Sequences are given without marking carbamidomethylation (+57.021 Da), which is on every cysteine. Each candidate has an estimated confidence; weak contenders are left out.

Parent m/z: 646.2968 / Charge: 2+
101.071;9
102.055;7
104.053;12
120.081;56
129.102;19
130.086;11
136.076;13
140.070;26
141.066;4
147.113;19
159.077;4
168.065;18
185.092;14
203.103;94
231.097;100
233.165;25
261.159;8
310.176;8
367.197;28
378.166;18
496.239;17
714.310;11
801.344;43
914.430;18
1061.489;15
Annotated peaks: imm(E) = 102.055, imm(M) = 104.053, imm(F) = 120.081, y1-H2O = 129.102, y1-NH3 = 130.086, imm(Y) = 136.076, y1 = 147.113, a2 = 203.103, b2 = 231.097, int FI-CO = 233.165, int FI = 261.159, y2 = 310.176, y3 = 367.197, b3 = 378.166, y4 = 496.239, y6 = 714.310, y7 = 801.344, y8 = 914.430, y9 = 1061.489
Likeliest peptide: TEFISSMEGYK - almost certain
Modifications: none | Molecular formula: C57H86N12O20S | Theoretical neutral mass: 1290.5802 Da | Cleavages seen: 8 of 10 | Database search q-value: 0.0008 | Observed mass: 1290.579 Da

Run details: Species: Rattus norvegicus. Conditions of this sample: method: nanoLC-MS/MS, data-dependent acquisition, label-free. Peptides were produced with trypsin as the protease.